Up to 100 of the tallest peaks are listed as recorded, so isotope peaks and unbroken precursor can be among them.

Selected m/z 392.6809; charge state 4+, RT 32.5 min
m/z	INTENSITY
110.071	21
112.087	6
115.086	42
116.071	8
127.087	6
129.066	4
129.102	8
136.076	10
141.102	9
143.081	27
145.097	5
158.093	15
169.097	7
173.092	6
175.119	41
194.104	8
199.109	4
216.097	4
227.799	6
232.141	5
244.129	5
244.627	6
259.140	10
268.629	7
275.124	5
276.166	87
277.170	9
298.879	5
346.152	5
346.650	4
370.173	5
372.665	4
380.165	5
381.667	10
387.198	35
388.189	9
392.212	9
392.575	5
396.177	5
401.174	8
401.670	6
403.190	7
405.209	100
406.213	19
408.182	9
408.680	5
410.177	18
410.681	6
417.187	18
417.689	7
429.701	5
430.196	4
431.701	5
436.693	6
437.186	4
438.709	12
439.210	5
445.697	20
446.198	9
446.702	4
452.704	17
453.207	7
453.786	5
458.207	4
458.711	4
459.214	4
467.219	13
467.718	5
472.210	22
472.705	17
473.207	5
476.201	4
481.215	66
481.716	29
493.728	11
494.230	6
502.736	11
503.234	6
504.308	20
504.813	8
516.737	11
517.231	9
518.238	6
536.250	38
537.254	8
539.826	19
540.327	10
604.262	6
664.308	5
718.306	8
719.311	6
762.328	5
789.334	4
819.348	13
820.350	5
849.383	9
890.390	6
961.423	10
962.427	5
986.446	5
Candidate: AATNSHHGGAGAMETR
Match probability: 99%
Chemical formula: C61H98N24O23S; Theoretical neutral mass: 1566.6957 Da; Mass error: -0.8 ppm; Matched intensity: 65%; Bond coverage: 11 of 15; Organism: Mus musculus; Residues whose order the peaks leave open: N4-H6
Peak annotations: H immonium at 110.071; R-17 immonium at 112.087; a2 at 115.086; int(GA) at 129.066; b2 at 143.081; int(AT-28) at 145.097; y1-17 at 158.093; int(AT) at 173.092; y1 at 175.119; y3-18^2 at 194.104; int(TN) at 216.097; b3 at 244.129; y2-17 at 259.140; y4^2 at 268.629; int(HH) at 275.124; y2 at 276.166; y2 iso1 at 277.170; b8-17^2 at 380.165; y3-18 at 387.198; y3 at 405.209; y3 iso1 at 406.213; b9-18^2 at 408.182; b9-18^2 iso1 at 408.680; b9^2 at 417.187; b9^2 iso1 at 417.689; b10^2 at 452.704; b10^2 iso1 at 453.207; b11-18^2 at 472.210; b11-17^2 at 472.705; b11-17^2 iso1 at 473.207; int(NSHH) at 476.201; b11^2 at 481.215; b11^2 iso1 at 481.716; y10^2 at 493.728; y10^2 iso1 at 494.230; b12^2 at 516.737; y4-18 at 518.238; y4 at 536.250; y4 iso1 at 537.254; y6 at 664.308; y9 at 849.383; b11 at 961.423; b11 iso1 at 962.427; y10 at 986.446

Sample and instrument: organism=Mus musculus. Proteolytic enzyme: trypsin. Data were collected with HCD fragmentation on Orbitrap Exploris 480.